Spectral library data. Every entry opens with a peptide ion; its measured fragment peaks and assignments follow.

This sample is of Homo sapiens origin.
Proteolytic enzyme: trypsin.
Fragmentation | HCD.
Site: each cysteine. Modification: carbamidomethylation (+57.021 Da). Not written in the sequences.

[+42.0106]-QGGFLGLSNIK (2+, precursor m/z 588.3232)
-----
120.080|100 <immonium F>
631.373|98 <y6>
744.459|48 <y7>
369.154|19
461.272|19 <y4>
285.118|17 <b3>
147.112|16 <y1>
948.552|15 <y9>
1005.569|14 <y10>
432.185|14 <b4>
404.189|13 <a4>
126.054|12
891.531|12 <y8>
415.160|11 <b4-NH3>
397.146|11
574.354|11 <y5>
129.101|10 <y1-H2O>
260.196|10 <y2>
228.097|10 <b2>
485.271|10
130.086|9 <y1-NH3>
143.081|9 <a1>
372.189|9 <int(GLSN)>
579.328|8 <precursor-H2O++>
745.479|8
211.070|8 <b2-NH3>
193.059|8
136.074|7
101.070|7 <immonium Q>
354.176|7
374.242|6 <y3>
272.171|6
387.167|6
110.070|6
202.080|6 <int(SN)>
173.127|6 <int(LS-CO)>
440.252|5
1006.602|5
457.281|5
165.065|5
267.109|5 <b3-H2O>
250.082|4
199.180|4
177.101|4
175.119|4
268.091|4 <b3-NH3>
567.262|4
375.198|4
468.254|4
689.373|4
200.138|4
258.144|3 <int(GLS)>
154.889|3
553.758|3
386.180|3
141.066|3
159.075|3
543.733|3
614.363|3
210.087|3 <b2-H2O>
102.054|3
501.259|3
551.212|3
233.163|3
536.399|2
579.820|2 <precursor-NH3++>
222.086|2
522.677|2
201.121|2 <int(LS)>
133.556|2
373.149|2
754.149|2
504.558|2
285.426|2
201.761|2
130.977|2
130.039|2
195.687|2
198.273|2
109.528|2
144.079|2
100.973|2
129.524|2
115.226|2
115.757|2
152.496|2
200.197|2
-----
Probability correct: 99%

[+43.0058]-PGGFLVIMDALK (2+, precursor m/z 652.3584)
-----
255.108|100 <b3>
198.087|41 <b2>
402.177|34 <b4>
789.452|33 <y7>
690.384|33 <y6>
902.535|31 <y8>
113.071|24 <a1>
141.066|19 <b1>
219.101|18
515.260|14 <b5>
374.181|13 <a4>
577.299|13 <y5>
120.081|12 <immonium F>
1049.593|10
1163.640|10 <y11>
170.118|10
318.114|8
147.112|8 <y1>
213.159|6 <int(LV)>
1106.613|5
129.102|5 <y1-H2O>
431.196|5 <int(IMDA)>
713.357|5
119.049|4
446.259|4 <y4>
143.118|4
331.233|3 <y3>
615.348|3
859.756|3
512.301|3
360.161|3
1073.215|3
212.101|3
1333.089|3
962.028|3
155.081|3
156.135|3
218.154|3
171.150|3
505.694|3
157.133|3
125.298|2
-----
Probability correct: 99%

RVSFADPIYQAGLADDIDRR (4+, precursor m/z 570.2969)
-----
676.341|100 <b6>
696.847|90 <y12++>
136.076|72 <immonium Y>
551.287|47 <y10++>
886.479|30 <b8>
773.393|25 <b7>
120.081|23 <b2-NH3++>
615.315|22 <y11++>
515.768|20 <y9++>
331.220|20 <y2>
606.802|18 <y11-NH3++>
561.315|18 <b5>
183.149|17 <int(PI-CO)>
387.202|16 <b7++>
562.326|16
771.375|15 <y6-H2O>
661.850|15
801.916|14 <y14++>
175.119|12 <y1>
292.129|12 <int(YQ)>
858.485|11 <a8>
490.277|10 <b4>
879.434|10
233.132|9
753.891|9 <y13++ 13C>
181.097|9
765.424|8
753.388|8 <y13++>
658.336|8 <b6-H2O>
179.082|8
337.682|8 <y5++>
934.434|8
534.947|8 <y14+++>
718.380|7
602.362|6
674.358|6 <y5>
679.333|6
659.319|6 <b6-NH3>
604.829|6
606.306|6 <y11-H2O++>
641.403|6
458.237|5
207.076|5
538.280|5
101.071|5 <immonium Q>
143.118|5 <int(GL-CO)>
211.143|5 <int(PI)>
166.114|5 <y2++>
843.394|5 <y7-NH3>
201.124|5
548.287|5
169.134|5
859.499|5
836.462|5
116.071|4
299.139|4
280.169|4 <y4++>
187.072|4 <int(AD)>
171.113|4 <int(GL)>
559.335|4 <y4>
667.336|4
1049.533|4 <b9>
533.320|4 <a5>
865.560|4
249.124|4
604.353|4
578.341|4
1084.545|4 <y10-NH3>
199.181|4
338.674|4 <b6++>
185.092|4
484.256|4
129.102|4
688.339|4 <y12-NH3++>
242.150|4 <int(AGL)>
430.711|4 <y7++>
102.055|4
119.049|4
104.053|4
137.117|4
732.364|3
110.072|3
187.144|3
714.357|3
653.328|3 <b12++>
231.113|3
842.397|3
363.165|3 <int(YQA)>
183.113|3
133.127|3
661.344|3
313.211|3 <y2-H2O>
112.087|3 <immonium R-NH3>
728.369|3
228.135|3
630.331|3
185.128|3 <int(LA)>
404.542|3
597.796|3
617.335|3
-----
Probability correct: 99%

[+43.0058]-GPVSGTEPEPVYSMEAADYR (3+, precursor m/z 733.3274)
-----
338.181|100 <y2>
1105.459|91 <y9>
1301.594|89
942.396|89 <y8>
713.901|84
724.322|67 <y6>
706.947|61
297.155|60 <b3>
269.160|57 <a3>
595.281|51 <y5>
198.087|46 <b2>
855.366|44 <y7>
524.245|42 <y4>
651.293|36 <y11++>
227.102|32 <int(EP)>
384.187|28 <b4>
197.128|26 <int(PV)>
797.365|22
653.290|22 <b7-H2O>
1283.615|19
226.154|16
1138.549|16
787.411|16
453.208|16 <y3>
991.483|16
1527.677|16 <y13>
672.333|15
764.339|15 <y13++>
554.266|15
692.426|15
423.226|14 <int(PEPV)>
844.415|14
854.385|14
199.106|14 <int(EP-CO)>
571.271|13 <int(PVSGTE)>
341.181|13 <int(PVSG)>
993.485|13
357.140|13
553.262|13
284.158|13 <int(PVS)>
476.259|12
1204.522|12 <y10>
713.417|12
1010.448|11
743.366|11
714.876|10
779.351|10
284.122|10
689.346|10
673.325|10
1277.663|9
865.398|9
1050.505|9
615.297|9
879.381|8 <y15++>
329.186|8
724.907|8
324.153|8 <int(PEP)>
360.191|8 <int(PVY)>
904.413|8
966.450|8
601.239|8
654.320|7
863.374|7
622.270|7
228.098|7
628.292|7
367.160|7
994.472|7
888.467|6
933.410|6
542.255|6 <b6>
722.362|6
720.350|6
1182.617|6
661.305|6
375.149|6 <int(SGTE)>
191.085|6 <int(SM-CO)>
755.328|6
251.102|6 <int(YS)>
775.367|6
693.315|6
655.304|6
219.080|6 <int(SM)>
610.283|6
1362.674|6
707.304|6 <y6-NH3>
535.247|6
1361.674|6
623.334|5
586.283|5 <int(PEPVY)>
836.372|5
924.389|5 <y8-H2O>
447.224|5 <int(PVYS)>
706.310|5 <y6-H2O>
1017.518|5
288.100|5
941.899|5
1075.504|5 <b11-H2O>
448.218|5
-----
Probability correct: 99%